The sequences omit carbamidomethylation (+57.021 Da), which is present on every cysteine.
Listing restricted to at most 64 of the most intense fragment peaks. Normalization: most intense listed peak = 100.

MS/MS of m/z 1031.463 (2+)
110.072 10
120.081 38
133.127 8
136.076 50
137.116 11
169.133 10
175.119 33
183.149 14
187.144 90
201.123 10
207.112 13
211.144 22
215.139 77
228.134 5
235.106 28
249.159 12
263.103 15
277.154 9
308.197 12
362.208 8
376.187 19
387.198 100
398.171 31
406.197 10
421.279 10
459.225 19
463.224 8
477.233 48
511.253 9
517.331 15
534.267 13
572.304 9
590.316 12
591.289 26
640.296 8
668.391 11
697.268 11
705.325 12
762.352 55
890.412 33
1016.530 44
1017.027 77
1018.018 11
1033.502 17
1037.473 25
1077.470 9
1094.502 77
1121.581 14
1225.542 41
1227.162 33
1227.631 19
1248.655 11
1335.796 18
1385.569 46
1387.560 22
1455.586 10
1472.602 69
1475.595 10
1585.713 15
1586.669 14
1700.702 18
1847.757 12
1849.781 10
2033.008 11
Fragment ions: 175.119: y1 +R; 387.198: y3 +PD; 534.267: y4 +F; 591.289: y5 +G; 705.325: y6 +N; 762.352: y7 +G; 890.412: y8 +Q; 1037.473: y9 +F; 1094.502: y10 +G; 1225.542: y11 +M; 1385.569: y12 +C; 1472.602: y13 +S; 1700.702: y15 +DL; 215.139: b2 +TI; 362.208: b3 +F; 477.233: b4 +D; 590.316: b5 +L; 1077.470: y10-NH3; 1455.586: y13-NH3; 459.225: b4-H2O; 572.304: b5-H2O; 187.144: a2; 201.123: LS internal; 235.106: FD-CO internal; 263.103: FD internal; 376.187: IFD internal; 120.081: imm(F)
Assignment: TIFDLSCMGFQGNGFPDR
Confidence in the match: very high, 99%
PTMs: only the fixed ones
Theoretical neutral mass: 2060.9084 Da
Measured neutral mass: 2060.911 Da
Residues the ladder does not order: T1-I2, P16-D17

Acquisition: The sample analysed here came from Homo sapiens. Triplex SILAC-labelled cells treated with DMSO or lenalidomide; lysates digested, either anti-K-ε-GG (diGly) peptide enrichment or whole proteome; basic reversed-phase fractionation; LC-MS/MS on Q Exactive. The sample: extract: whole proteome; method: triplex SILAC (light/medium/heavy), basic reversed-phase fractionation, Q Exactive; silac mix: light DMSO, medium lenalidomide 1 uM, heavy lenalidomide 10 uM; fraction: 01. Enzymatic digestion was performed using trypsin. The method of fragmentation was HCD.